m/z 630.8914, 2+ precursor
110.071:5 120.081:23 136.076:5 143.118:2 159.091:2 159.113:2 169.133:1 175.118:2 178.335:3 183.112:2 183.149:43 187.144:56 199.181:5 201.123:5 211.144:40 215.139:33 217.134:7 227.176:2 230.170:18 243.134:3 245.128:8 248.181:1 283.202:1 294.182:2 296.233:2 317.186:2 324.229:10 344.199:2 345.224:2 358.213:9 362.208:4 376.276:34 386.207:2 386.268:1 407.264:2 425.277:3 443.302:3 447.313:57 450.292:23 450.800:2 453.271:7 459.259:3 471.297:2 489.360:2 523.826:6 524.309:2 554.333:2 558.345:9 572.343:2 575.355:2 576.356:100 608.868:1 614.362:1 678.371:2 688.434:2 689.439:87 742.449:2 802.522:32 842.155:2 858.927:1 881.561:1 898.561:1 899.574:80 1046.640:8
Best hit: TLFPLIEAK[+229.1629]
Match probability: 0.99
Chemical formula: C58[13C]4H102N11[15N]O15 | Share of listed intensity explained: 91% | Protein match: X-ray repair cross-complementing protein 5 (XRCC5, P13010) | Protein positions: 535-543 | Taxon: Homo sapiens
Fragment matches:
- 376.276: y1 +K[+229.1629]
- 447.313: y2 +A
- 576.356: y3 +E
- 689.439: y4 +I
- 345.224: y4++
- 802.522: y5 +L
- 899.574: y6 +P
- 450.292: y6++
- 1046.640: y7 +F
- 523.826: y7++
- 215.139: b2 +TL
- 362.208: b3 +F
- 459.259: b4 +P
- 572.343: b5 +L
- 558.345: y3-H2O
- 881.561: y6-H2O
- 344.199: b3-H2O
- 554.333: b5-H2O
- 187.144: a2
- 183.149: internal-PL-CO
- 199.181: internal-LI-CO
- 211.144: internal-PL
- 217.134: internal-FP-CO
- 227.176: internal-LI
- 243.134: internal-IE
- 245.128: internal-FP
- 324.229: internal-PLI
- 358.213: internal-LFP
- 453.271: internal-PLIE
- 471.297: internal-LFPL
- 524.309: internal-PLIEA
- 120.081: immonium F
- 230.170: tag ion

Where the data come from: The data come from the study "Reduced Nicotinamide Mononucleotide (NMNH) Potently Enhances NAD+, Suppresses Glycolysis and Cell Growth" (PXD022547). Taxon: Homo sapiens. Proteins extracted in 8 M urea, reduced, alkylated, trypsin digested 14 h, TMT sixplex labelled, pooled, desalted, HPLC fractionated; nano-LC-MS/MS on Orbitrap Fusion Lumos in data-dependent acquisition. Sample conditions: material: cultured cells. The peptides result from digestion with trypsin. MS instrument: Orbitrap Fusion Lumos | fragmentation: HCD.